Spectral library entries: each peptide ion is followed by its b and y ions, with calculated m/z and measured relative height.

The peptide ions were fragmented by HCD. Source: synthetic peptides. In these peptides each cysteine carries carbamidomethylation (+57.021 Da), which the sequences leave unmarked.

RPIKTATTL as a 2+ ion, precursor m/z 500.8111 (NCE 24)
1. 435.26=999 [b8(2+)]
2. 233.15=568 [y2]
3. 768.47=485 [b7]
4. 384.74=385 [b7(2+)]
5. 667.42=277 [b6]
6. 844.51=250 [y8]
7. 495.34=195 [b4]
8. 367.25=168 [b3]
9. 596.39=121 [b5]
10. 334.20=91 [y3]
11. 132.10=68 [y1]
12. 254.16=60 [b2]
13. 869.52=57 [b8]

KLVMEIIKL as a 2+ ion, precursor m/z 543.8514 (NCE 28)
1. 827.51=999 [b7]
2. 845.52=469 [y7]
3. 260.20=461 [y2]
4. 958.60=418 [y8]
5. 714.42=413 [b6]
6. 242.19=217 [b2]
7. 132.10=205 [y1]
8. 373.28=188 [y3]
9. 746.45=178 [y6]
10. 341.25=92 [b3]

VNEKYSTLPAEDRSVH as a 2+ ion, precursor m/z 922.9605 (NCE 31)
1. 910.44=999 [y8]
2. 1211.60=412 [y11]
3. 1374.66=358 [y12]
4. 634.32=216 [b5]
5. 343.16=182 [b3]
6. 1023.52=178 [y9]
7. 214.12=165 [b2]
8. 1124.57=161 [y10]
9. 156.08=159 [y1]
10. 498.28=123 [y4]
11. 751.88=112 [y13(2+)]
12. 935.48=100 [b8]
13. 613.31=90 [y5]
14. 471.26=69 [b4]
15. 752.38=67 [b13(2+)]
16. 816.40=63 [y14(2+)]
17. 721.35=62 [b6]
18. 873.43=59 [y15(2+)]
19. 845.43=58 [b15(2+)]
20. 822.40=40 [b7]
21. 813.38=38 [y7]
22. 1502.76=29 [y13]
23. 742.35=29 [y6]
24. 1689.84=25 [b15]
25. 342.18=18 [y3]
26. 1503.74=18 [b13]
27. 795.89=14 [b14(2+)]
28. 687.84=14 [y12(2+)]
29. 1347.64=12 [b12]
30. 255.15=12 [y2]
31. 1232.62=9 [b11]
32. 455.72=8 [y8(2+)]
33. 1631.80=8 [y14]